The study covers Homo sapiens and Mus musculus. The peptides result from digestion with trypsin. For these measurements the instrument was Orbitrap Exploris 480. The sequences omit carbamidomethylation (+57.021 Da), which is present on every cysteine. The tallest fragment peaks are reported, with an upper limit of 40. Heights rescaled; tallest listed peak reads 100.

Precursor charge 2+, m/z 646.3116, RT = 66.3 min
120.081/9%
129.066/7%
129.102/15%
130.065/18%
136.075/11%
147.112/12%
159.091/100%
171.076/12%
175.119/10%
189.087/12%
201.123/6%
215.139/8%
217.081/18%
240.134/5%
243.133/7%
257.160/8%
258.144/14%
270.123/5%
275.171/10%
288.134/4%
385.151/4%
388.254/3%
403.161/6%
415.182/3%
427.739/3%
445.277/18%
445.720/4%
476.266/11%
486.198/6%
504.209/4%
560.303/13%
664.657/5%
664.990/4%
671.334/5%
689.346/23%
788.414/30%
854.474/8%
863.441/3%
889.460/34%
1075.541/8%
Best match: TDWTVEDGLQK
Reliability: 99%
Modifications: none
Elemental formula: C56H86N14O21
Error: -0.4 ppm
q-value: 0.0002
From protein: BLOC-2 complex member HPS3 (HPS3, Q969F9)
Taxon: Homo sapiens
Observed mass: 1290.609 Da
Residues the ladder does not order: T1-D2
Explained peaks:
120.081/9% [n/a]
129.066/7% [n/a]
129.102/15% [y1-H2O+]
130.065/18% [n/a]
136.075/11% [n/a]
147.112/12% [y1+]
159.091/100% [imm(W)]
171.076/12% [n/a]
175.119/10% [n/a]
189.087/12% [a2+]
201.123/6% [internal TV]
215.139/8% [n/a]
217.081/18% [b2+]
240.134/5% [n/a]
243.133/7% [n/a]
257.160/8% [y2-H2O+]
258.144/14% [y2-NH3+]
270.123/5% [internal WT-H2O]
275.171/10% [y2+]
288.134/4% [internal WT]
385.151/4% [b3-H2O+]
388.254/3% [y3+]
403.161/6% [b3+]
415.182/3% [internal EDGL]
427.739/3% [n/a]
445.277/18% [y4+]
445.720/4% [n/a]
476.266/11% [n/a]
486.198/6% [b4-H2O+]
504.209/4% [b4+]
560.303/13% [y5+]
664.657/5% [n/a]
664.990/4% [n/a]
671.334/5% [y6-H2O+]
689.346/23% [y6+]
788.414/30% [y7+]
854.474/8% [n/a]
863.441/3% [n/a]
889.460/34% [y8+]
1075.541/8% [y9+]